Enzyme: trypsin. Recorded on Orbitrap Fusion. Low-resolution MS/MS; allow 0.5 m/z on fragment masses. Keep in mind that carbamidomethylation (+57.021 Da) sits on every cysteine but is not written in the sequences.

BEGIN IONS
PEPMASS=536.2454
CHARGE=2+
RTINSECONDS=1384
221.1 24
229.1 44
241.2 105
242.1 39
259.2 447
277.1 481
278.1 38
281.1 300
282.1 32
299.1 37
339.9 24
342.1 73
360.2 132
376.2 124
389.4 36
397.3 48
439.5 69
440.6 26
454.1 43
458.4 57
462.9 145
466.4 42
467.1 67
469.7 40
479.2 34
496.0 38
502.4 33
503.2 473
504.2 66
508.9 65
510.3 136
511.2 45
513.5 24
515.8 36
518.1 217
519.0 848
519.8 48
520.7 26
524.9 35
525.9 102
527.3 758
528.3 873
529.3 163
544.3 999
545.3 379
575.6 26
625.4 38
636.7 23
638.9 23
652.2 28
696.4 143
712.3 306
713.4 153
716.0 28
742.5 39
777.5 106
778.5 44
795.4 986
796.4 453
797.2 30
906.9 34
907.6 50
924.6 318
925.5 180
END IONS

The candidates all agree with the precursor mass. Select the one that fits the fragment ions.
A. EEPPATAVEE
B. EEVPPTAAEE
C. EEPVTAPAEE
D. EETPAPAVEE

Option: D; peptide: EETPAPAVEE. Series b and y, matched ions: 8 for A, 5 for B, 6 for C and 11 for D.

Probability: 0.99
Peak labels: 241.2 [b2-H2O], 259.2 [b2], 277.1 [y2], 342.1 [b3-H2O], 360.2 [b3], 376.2 [y3], 510.3 [b5-H2O], 511.2 [b5-H2O iso1], 527.3 [prec-H2O²⁺], 528.3 [b5], 529.3 [b5 iso1], 544.3 [y5], 545.3 [y5 iso1], 625.4 [b6], 696.4 [b7], 712.3 [y7], 713.4 [y7 iso1], 777.5 [b8-H2O], 778.5 [b8-H2O iso1], 795.4 [b8], 796.4 [b8 iso1], 924.6 [b9], 925.5 [b9 iso1]